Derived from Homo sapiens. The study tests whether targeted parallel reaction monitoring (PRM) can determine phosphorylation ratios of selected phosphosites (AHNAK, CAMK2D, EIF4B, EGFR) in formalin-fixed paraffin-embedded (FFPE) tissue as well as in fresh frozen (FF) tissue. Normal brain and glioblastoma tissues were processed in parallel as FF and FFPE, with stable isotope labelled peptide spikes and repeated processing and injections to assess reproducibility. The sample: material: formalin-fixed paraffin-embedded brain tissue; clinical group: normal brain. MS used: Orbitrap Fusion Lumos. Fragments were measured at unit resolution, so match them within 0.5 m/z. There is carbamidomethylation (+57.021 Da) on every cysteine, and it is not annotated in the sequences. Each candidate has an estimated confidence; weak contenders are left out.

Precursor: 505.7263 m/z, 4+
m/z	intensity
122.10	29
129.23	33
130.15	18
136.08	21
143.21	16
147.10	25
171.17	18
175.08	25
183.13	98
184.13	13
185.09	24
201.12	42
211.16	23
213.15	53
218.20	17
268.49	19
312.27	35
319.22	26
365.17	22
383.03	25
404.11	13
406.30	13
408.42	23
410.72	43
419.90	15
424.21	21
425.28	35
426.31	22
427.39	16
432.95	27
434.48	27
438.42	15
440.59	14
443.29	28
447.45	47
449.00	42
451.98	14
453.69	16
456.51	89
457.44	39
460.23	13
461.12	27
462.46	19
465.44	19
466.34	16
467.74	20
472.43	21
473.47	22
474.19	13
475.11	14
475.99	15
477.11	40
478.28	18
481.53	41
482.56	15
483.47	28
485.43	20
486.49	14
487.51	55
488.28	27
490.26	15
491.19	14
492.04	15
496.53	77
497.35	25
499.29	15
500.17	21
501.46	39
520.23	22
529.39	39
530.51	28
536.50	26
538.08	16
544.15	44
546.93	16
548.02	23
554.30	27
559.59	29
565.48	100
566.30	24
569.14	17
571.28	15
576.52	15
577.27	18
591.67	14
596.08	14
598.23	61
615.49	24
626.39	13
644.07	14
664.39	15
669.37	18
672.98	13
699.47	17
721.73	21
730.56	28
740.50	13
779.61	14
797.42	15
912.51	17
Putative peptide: EVSM[Oxidation]DDHKLS[Phospho]LDELHR (99%)
Elemental formula: C80H131N24O33PS | Monoisotopic mass: 2018.8769 Da | Mass error: -0.4 ppm | From protein: Sodium/potassium-transporting ATPase subunit alpha-1 (ATP1A1, P05023) | Position in protein: 38-53 | Organism: Homo sapiens
Fragment ions: 175.08 y_1; 201.12 a_2; 213.15 y_3++; 312.27 y_2; 425.28 y_3; 481.53 prec-H3PO4++++; 501.46 prec-H2O++++; 554.30 y_4; 596.08 y_9++; 598.23 y_14+++; 664.39 y_10++; 669.37 y_5; 779.61 y_12++